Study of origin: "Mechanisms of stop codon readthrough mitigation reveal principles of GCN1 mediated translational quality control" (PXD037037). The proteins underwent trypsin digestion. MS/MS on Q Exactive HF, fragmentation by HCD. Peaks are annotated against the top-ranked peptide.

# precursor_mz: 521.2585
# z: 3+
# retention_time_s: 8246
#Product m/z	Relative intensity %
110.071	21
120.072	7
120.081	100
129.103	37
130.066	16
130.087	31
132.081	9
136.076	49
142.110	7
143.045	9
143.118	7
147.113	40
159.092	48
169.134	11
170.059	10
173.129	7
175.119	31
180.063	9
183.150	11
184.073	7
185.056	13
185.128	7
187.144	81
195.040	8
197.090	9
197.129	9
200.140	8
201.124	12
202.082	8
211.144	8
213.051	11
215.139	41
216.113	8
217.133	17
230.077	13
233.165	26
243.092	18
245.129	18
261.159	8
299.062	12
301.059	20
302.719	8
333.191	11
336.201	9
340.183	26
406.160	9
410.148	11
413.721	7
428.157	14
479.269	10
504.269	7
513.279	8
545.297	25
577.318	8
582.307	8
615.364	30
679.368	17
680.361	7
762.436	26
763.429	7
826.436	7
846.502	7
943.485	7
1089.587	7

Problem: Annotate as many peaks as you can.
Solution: {"y1+": 147.11, "y2+": 333.19, "y4+": 577.32, "y6+": 846.50, "y8+": 1089.59, "y8++": 545.30, "b2+": 230.08, "y1-H2O+": 129.10, "y1-NH3+": 130.09, "y7-NH3++": 479.27, "b2-NH3+": 213.05, "a2+": 202.08, "DQLR internal": 513.28, "immonium F": 120.08, "immonium W": 159.09}

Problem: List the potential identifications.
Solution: DNGWDQLRPFWK [99%]

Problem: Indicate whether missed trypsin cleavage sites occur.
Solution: Zero missed sites.